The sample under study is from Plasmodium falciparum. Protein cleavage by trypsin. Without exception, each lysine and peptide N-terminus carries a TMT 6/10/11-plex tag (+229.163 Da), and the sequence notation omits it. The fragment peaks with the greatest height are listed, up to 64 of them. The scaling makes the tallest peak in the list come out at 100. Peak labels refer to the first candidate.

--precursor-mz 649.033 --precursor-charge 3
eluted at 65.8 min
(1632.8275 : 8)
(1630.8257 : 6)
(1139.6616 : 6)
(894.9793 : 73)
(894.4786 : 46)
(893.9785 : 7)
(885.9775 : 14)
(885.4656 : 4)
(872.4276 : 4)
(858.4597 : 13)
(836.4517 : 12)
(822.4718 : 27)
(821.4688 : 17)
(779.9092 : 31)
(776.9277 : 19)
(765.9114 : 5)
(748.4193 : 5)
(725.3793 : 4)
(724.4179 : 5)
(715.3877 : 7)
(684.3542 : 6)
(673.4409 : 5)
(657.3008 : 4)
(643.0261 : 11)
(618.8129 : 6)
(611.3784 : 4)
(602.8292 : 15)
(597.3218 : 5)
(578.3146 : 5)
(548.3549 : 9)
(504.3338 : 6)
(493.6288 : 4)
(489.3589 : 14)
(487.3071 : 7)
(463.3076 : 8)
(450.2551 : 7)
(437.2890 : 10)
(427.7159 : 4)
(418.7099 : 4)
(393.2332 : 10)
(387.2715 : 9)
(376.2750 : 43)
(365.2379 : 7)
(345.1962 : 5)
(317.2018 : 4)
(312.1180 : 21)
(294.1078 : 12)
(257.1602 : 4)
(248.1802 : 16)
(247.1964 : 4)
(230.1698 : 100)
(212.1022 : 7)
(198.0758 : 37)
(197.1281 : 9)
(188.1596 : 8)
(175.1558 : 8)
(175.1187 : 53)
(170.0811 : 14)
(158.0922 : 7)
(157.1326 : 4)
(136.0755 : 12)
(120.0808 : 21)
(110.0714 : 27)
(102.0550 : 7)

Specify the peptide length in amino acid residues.
13 residues in total.

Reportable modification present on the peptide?
No modifications to list.

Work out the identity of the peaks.
175.1187: y1+
387.2715: y3+
437.2890: y5++
748.4193: y11++
776.9277: y12++
393.2332: b1+
450.2551: b2+
597.3218: b3+
684.3542: b4+
872.4276: b6+
715.3877: b9++
779.9092: b10++
836.4517: b11++
885.9775: b12++
158.0922: y1-NH3+
257.1602: y2-NH3+
365.2379: a1+
643.0261: precursor-H2O+++
102.0550: imm. E
120.0808: imm. F
136.0755: imm. Y
230.1698: tag ion

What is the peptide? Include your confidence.
YGFSTSAEKEIVR (secure)

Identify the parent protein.
Actin-1 (ACT1, Q8I4X0), residues 199 to 211.

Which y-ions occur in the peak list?
y1, y3, y5, y11 and y12.

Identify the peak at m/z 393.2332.
The m/z 393.2332 peak is b1+, meaning the first residue (Y), charge 1+.